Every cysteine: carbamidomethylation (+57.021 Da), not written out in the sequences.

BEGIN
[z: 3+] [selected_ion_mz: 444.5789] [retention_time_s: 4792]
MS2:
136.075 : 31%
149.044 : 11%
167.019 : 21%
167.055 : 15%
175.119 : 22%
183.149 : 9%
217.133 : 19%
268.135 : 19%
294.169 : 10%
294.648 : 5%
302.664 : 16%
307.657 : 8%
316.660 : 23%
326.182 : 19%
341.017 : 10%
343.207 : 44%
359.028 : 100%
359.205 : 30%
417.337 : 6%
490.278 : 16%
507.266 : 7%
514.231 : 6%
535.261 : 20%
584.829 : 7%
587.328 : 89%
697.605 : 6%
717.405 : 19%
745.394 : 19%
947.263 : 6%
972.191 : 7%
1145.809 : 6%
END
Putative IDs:
* YNRTPLPFPAR (prob. 99%)
Mods: none; Chemical formula: C62H94N18O15; Mass error: +0.2 ppm; Backbone bonds with an ion: 7 of 10
What each peak is:
- 175.119: y1
- 343.207: y3
- 490.278: y4
- 587.328: y5
- 294.169: y5++
- 584.829: y10++
- 535.261: b4
- 268.135: b4++
- 316.660: b5++
- 745.394: b6
- 326.182: y3-NH3
- 307.657: b5-H2O++
- 507.266: a4
- 717.405: a6
- 136.075: imm. Y

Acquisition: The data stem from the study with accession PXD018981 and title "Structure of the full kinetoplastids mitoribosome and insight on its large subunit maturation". Species in the dataset: Leishmania tarentolae and Trypanosoma cruzi cruzi. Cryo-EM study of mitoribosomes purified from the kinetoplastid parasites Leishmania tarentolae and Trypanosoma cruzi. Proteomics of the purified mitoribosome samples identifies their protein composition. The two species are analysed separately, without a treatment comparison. Proteins were cut into peptides with trypsin. The peptides were measured on Q Exactive.